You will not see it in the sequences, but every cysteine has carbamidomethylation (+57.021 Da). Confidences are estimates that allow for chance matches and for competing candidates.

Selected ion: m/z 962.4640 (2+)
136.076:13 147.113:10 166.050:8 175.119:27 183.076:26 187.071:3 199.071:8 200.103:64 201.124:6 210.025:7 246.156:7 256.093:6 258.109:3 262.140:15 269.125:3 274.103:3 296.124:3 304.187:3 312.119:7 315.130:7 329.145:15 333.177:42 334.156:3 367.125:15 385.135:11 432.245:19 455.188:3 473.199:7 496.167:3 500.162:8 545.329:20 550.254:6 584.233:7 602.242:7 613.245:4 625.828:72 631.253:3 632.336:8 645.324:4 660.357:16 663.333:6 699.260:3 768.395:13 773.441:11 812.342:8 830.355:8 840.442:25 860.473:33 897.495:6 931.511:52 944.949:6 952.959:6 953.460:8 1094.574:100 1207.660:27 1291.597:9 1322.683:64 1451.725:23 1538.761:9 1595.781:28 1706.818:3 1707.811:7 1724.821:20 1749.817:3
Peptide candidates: {"AQEGSEN[Deamidated]LYASIDLVADK": "99%"}
Mods: deamidation on N7
Precursor mass error: +1.3 ppm
Intensity explained: 72%
From protein: Ribosome hibernation promotion factor (hpf, P74518)
Observed mass: 1922.913 Da
Order not fixed by the main ion series: A1-Q2
Fragment matches: imm. Y (136.08), y1 (147.11), b2-NH3 (183.08), int EG (187.07), b2 (200.10), int SI (201.12), int EGS-H2O (256.09), int QE (258.11), y2 (262.14), int EGS (274.10), b3-NH3 (312.12), int QEG (315.13), b3 (329.15), y3 (333.18), y4 (432.25), b5-H2O (455.19), b5 (473.20), y5 (545.33), b6-H2O (584.23), b6 (602.24), y6 (660.36), b7-H2O (699.26), y7 (773.44), b8-H2O (812.34), b8 (830.36), y8 (860.47), y9 (931.51), p-H2O 2+ (953.46), y10 (1094.57), y11 (1207.66), y12 (1322.68), y13 (1451.73), y14 (1538.76), y15 (1595.78), y16-H2O (1706.82), y16-NH3 (1707.81), y16 (1724.82)

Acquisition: Taxon: Synechocystis sp. PCC 6803 substr. GT-I. Recorded for this sample: strain: PCC 6803 substrain GT-I; material: cells; medium: BG-11; setting: turbidostat photobioreactor, artificial day-night light regime, 7% CO2. Proteins were subjected to digestion with trypsin. Setup: Q Exactive HF, HCD.